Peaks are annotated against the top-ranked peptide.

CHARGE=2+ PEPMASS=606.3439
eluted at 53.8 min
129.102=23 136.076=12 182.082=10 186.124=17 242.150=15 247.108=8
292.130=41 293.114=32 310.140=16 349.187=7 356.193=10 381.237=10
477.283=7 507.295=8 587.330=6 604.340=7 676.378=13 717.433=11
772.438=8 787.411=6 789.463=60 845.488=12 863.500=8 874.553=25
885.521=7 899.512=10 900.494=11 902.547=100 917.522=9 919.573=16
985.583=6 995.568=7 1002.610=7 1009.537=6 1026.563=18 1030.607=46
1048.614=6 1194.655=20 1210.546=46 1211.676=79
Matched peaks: 136.076 = Y immonium; 182.082 = y1; 186.124 = b2; 242.150 = internal LQ; 292.130 = y2-H2O; 293.114 = y2-NH3; 310.140 = y2; 349.187 = b3; 477.283 = b4; 507.295 = b9-NH3++; 587.330 = b5-H2O; 676.378 = b6; 772.438 = b7-NH3; 789.463 = b7; 863.500 = y7; 874.553 = a8; 885.521 = b8-NH3; 902.547 = b8; 1002.610 = a9; 1009.537 = y8-NH3; 1026.563 = y8; 1030.607 = b9; 1211.676 = precursor
First choice: GKYKQALLQY
Est. probability: 99%
Formula: C57H90N14O15; Calculated monoisotopic mass: 1210.6710 Da; Mass error: +1.8 ppm; Share of listed intensity explained: 72%; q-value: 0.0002; Protein match: Peptidyl-prolyl cis-trans isomerase FKBP4 (FKBP4, Q02790); Position in protein: 284-293; Neutral mass: 1210.673 Da

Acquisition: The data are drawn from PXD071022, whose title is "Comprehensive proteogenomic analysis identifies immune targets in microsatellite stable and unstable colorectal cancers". Derived from Homo sapiens. The sample: material: primary tumor tissue (colon); clinical group: colorectal adenocarcinoma; extract: HLA class I peptides (W6/32 immunoprecipitation). No protease was used to prepare these peptides. Mass spectrometer: Orbitrap Ascend.